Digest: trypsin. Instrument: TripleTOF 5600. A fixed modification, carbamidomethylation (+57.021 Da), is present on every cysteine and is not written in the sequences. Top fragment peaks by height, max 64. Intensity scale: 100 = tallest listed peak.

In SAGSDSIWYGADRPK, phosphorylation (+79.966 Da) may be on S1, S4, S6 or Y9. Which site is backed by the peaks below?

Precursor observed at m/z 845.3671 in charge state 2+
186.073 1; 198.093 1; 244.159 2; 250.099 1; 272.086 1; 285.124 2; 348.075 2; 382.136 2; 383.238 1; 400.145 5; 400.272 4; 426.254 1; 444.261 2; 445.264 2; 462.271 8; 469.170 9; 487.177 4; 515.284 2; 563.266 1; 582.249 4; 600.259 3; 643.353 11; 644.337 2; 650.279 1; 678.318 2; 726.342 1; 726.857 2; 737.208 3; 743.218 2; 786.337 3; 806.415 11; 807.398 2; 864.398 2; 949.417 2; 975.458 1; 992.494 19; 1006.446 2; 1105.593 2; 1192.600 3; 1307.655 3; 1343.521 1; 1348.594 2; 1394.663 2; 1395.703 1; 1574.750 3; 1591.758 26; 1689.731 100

y13++ at 726.342 and y12 at 1394.663: consistent with S1, not with S4. The site that agrees with y10 at 1192.600, y11 at 1307.655 and y12 at 1394.663 is S1 and not S6. Looking at y7 at 806.415, y8 at 992.494 and y11 at 1307.655, the match is with S1, not with Y9. S1 carries the modification: S[Phospho]AGSDSIWYGADRPK.

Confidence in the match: firm
What each peak is:
  400.272 y3
  515.284 y4
  643.353 y6
  806.415 y7
  992.494 y8
  1105.593 y9
  1192.600 y10
  1307.655 y11
  1394.663 y12
  726.342 y13++
  383.238 y3-NH3
  975.458 y8-NH3
  285.124 b4-H3PO4
  400.145 b5-H3PO4
  487.177 b6-H3PO4
  600.259 b7-H3PO4
  786.337 b8-H3PO4
  949.417 b9-H3PO4
  1006.446 b10-H3PO4
  1348.594 b13-H3PO4
  1689.731 parent